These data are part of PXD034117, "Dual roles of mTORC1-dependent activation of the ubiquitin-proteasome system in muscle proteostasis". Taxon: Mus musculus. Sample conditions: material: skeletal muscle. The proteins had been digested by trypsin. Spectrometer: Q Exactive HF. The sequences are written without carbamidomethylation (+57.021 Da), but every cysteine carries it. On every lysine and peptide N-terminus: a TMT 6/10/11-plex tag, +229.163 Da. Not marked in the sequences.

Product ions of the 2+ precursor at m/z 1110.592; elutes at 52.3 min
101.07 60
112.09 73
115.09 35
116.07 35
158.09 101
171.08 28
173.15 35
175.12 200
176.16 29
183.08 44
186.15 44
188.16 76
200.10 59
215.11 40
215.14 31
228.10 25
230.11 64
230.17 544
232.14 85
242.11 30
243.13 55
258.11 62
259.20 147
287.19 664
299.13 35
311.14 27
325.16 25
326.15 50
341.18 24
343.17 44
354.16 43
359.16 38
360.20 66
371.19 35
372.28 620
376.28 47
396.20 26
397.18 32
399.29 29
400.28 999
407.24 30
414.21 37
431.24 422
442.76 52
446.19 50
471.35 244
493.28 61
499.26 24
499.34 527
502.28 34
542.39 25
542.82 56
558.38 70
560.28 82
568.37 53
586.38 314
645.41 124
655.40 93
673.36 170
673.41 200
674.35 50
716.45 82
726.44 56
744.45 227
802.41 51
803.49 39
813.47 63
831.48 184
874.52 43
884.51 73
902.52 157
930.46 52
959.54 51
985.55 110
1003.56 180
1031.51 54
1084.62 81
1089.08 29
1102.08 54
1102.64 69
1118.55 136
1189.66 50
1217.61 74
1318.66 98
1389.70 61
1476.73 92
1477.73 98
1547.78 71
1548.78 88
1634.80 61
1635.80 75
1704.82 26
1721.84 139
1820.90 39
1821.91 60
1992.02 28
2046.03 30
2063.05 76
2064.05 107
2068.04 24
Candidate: GLVSSASATVSTQELEAQGR
Match confidence: high, 99%
Alternative assignments: none
Mods: only the fixed ones
Calculated monoisotopic mass: 2219.1596 Da
Backbone bonds with an ion: 19 of 19
Residues whose order the peaks leave open: none
Fragment assignments: b2 (400.28), b1 (287.19), a2 (372.28), whole tag (230.17), b3 (499.34), y4 (431.24), b4 (586.38), a3 (471.35), b6 (744.45), b5 (673.41), y1 (175.12), b7 (831.48), b9 (1003.56), y6 (673.36), b8 (902.52), a1 (259.20), y17 (1721.84), y10 (1118.55), a5 (645.41), b9-H2O (985.55), y1-NH3 (158.09), y14+i (1477.73), y12 (1318.66), b5-H2O (655.40), y14 (1476.73), y15+i (1548.78), y2 (232.14), a6 (716.45), y5 (560.28), b10-H2O (1084.62), y16+i (1635.80), y11 (1217.61), b8-H2O (884.51), imm R-NH3 (112.09), y15 (1547.78), a4 (558.38), b10 (1102.64), y3 (360.20), internal TQ (230.11), b7-H2O (813.47), internal QE (258.11), y16 (1634.80), y13 (1389.70), imm Q (101.07), y18+i (1821.91), internal AQ (200.10), b6-H2O (726.44), internal EL (243.13), precursor-NH3²⁺ (1102.08), y9 (1031.51), b4-H2O (568.37), y8 (930.46), y7 (802.41), internal STQE (446.19), b11 (1189.66), y3-NH3 (343.17), a8 (874.52), y2-NH3 (215.11), y18 (1820.90), a7 (803.49), internal TQE (359.16), y4-NH3 (414.21), internal QEL (371.19), internal EL-CO (215.14), y17-NH3 (1704.82)